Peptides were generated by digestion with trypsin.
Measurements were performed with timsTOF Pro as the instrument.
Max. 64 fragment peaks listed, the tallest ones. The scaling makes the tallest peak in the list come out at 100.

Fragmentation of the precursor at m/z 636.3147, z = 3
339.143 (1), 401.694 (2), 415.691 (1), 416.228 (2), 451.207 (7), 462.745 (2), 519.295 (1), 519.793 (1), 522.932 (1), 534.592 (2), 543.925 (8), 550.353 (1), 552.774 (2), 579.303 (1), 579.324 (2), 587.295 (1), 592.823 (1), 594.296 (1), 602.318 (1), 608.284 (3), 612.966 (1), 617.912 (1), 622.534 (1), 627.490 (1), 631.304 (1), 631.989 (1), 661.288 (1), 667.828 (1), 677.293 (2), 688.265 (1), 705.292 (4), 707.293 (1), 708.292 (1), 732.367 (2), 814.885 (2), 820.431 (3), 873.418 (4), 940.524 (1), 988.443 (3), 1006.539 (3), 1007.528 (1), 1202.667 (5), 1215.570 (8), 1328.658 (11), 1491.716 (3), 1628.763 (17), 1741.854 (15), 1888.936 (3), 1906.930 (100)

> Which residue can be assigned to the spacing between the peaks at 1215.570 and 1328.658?
With a residue mass of 113.084, leucine or isoleucine (L/I) matches the gap of 113.088.

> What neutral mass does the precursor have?
1905.922 Da; that is (m/z − 1.00728) times 3.

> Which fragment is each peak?
| m/z | ion |
|---|---|
| 416.228 | y3 +HLF |
| 579.303 | y4 +Y |
| 820.431 | y6 +QL |
| 1006.539 | y8 +SV |
| 1202.667 | y10 +PV |
| 705.292 | b7 |
| 451.207 | b9^2 +PV |
| 988.443 | b10 +S |
| 1215.570 | b12 +VQ |
| 608.284 | b12^2 |
| 1328.658 | b13 +L |
| 1491.716 | b14 +Y |
| 1628.763 | b15 +H |
| 814.885 | b15^2 |
| 1741.854 | b16 +L |
| 592.823 | y10-H2O^2 |
| 688.265 | b7-NH3 |
| 677.293 | a7 |
| 1906.930 | precursor |

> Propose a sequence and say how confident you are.
  AGGHMNHPVSVQLYHLF, 99%

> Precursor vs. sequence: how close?
Calculated m/z: 636.3176; error: -4.5 ppm.